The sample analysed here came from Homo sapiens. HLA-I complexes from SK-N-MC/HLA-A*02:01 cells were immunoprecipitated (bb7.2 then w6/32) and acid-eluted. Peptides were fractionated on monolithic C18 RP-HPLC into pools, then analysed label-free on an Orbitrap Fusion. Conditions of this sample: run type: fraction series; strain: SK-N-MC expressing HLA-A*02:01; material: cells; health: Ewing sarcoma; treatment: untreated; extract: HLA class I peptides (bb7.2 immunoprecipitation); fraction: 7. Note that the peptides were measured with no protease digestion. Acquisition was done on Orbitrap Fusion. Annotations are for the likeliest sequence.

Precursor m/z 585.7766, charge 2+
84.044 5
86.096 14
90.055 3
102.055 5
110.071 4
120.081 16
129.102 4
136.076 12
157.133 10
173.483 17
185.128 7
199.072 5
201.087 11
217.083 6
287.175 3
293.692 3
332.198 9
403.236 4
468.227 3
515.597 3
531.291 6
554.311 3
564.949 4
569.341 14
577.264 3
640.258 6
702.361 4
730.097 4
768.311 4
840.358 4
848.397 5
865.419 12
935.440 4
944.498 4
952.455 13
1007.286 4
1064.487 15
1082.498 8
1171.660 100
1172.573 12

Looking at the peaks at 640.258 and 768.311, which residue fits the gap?
With a residue mass of 128.059, glutamine (Q) matches the gap of 128.053.

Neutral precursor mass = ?
With 1.00728 as the proton mass, (m/z − 1.00728) × 2 = 1169.539 Da.

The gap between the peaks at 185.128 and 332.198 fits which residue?
A difference of 147.070 is observed; it matches phenylalanine (F), residue mass 147.068.

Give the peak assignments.
84.044 Imm-E-H2O, 86.096 Imm-L/I, 90.055 y1+, 102.055 Imm-E, 120.081 Imm-F, 136.076 Imm-Y, 157.133 a2+, 185.128 b2+, 199.072 internal-SE-H2O, 201.087 y2-H2O+, 217.083 internal-SE, 332.198 b3+, 403.236 b4+, 531.291 b5+, 577.264 precursor-NH3++, 640.258 y6+, 702.361 b7+, 768.311 y7+, 848.397 b8-NH3+, 865.419 b8+, 935.440 b9-NH3+, 952.455 b9+

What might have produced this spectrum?
ALFAQGNYSEA
Match confidence: very high